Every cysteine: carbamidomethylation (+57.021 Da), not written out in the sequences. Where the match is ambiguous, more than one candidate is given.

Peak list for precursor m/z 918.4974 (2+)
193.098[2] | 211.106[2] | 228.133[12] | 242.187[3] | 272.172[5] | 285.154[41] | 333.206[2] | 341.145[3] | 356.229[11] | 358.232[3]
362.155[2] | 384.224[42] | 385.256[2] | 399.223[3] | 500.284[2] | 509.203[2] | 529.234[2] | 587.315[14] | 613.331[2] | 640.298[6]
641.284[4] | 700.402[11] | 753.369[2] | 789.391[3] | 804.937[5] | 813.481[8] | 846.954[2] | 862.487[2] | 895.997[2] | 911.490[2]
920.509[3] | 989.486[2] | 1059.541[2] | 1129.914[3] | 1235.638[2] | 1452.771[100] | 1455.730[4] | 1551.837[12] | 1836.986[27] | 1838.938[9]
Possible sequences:
1. NLGVPENADILLSDLPR	secure
Elemental formula: C80H134N22O27 | Protein match: histidine kinase (CCNA_02967, A0A0H3CBZ2) | Residues: 187-203 | Taxon: Caulobacter vibrioides | Neutral mass: 1834.980 Da | Residues the ladder does not order: N1-L2, P5-I10, P16-R17
Assignments:
b2-NH3 211.106
b2 228.133
y2 272.172
b3 285.154
internal PEN 341.145
a4 356.229
b4 384.224
y3 385.256
y4 500.284
y5 587.315
internal PENADI 640.298
y6 700.402
y15(2+) 804.937
y7 813.481
y13 1452.771
y14 1551.837

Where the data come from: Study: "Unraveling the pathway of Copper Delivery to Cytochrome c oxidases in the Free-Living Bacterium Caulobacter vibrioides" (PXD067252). The sample under study is from Caulobacter vibrioides NA1000. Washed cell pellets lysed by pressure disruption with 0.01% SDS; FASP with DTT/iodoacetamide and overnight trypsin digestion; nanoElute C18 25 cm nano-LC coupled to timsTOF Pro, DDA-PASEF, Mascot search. Enzymatic digestion was performed using trypsin. Acquisition was done on timsTOF Pro.